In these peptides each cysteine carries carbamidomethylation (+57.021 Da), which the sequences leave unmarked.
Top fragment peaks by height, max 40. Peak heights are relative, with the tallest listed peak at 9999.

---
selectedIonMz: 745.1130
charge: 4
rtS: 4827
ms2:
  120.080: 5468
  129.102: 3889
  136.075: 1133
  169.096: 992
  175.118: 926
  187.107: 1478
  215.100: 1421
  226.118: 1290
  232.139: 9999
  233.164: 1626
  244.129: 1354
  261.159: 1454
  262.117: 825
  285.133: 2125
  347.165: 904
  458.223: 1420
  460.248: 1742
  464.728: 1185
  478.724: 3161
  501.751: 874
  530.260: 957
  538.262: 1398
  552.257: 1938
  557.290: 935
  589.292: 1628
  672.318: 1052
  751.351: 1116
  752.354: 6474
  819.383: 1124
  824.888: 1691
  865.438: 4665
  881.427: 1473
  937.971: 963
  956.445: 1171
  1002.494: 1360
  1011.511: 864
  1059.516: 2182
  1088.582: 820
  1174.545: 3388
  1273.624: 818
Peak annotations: imm(F) at 120.080, imm(Y) at 136.075, y1 at 175.118, a2 at 187.107, b2 at 215.100, y2 at 232.139, int. FI-CO at 233.164, int. DK at 244.129, int. FI at 261.159, int. FN at 262.117, int. FH at 285.133, y3 at 347.165, b4 at 458.223, y4 at 460.248, b8++ at 478.724, y8++ at 501.751, y9++ at 530.260, b9++ at 552.257, b5 at 557.290, y5 at 589.292, b6 at 672.318, y13++ at 751.351, y6 at 752.354, b7 at 819.383, y14++ at 824.888, y7 at 865.438, y15++ at 881.427, y16++ at 937.971, b8 at 956.445, y8 at 1002.494, y17++ at 1011.511, y9 at 1059.516, y10 at 1174.545, y11 at 1273.624
Suggested sequence: VDDKVN[Deamidated]FHFILFNNVDGHLYELDGR
Probability: 0.98
Mods: deamidation on N6
Calculated monoisotopic mass: 2976.4406 Da
Precursor mass error: -5.9 ppm
Backbone bonds with an ion: 21 of 24
Protein's organism: Mus musculus
Neutral mass: 2976.423 Da
Order not shown by the fragments: V1-D2, D3-K4

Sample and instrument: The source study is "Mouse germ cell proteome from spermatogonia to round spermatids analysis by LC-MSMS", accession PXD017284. Organism of origin: Mus musculus. Conditions of this sample: material: male germ cells; fraction: fraction 2. The digesting enzyme was trypsin. Instrument = Q Exactive HF; fragmentation = HCD.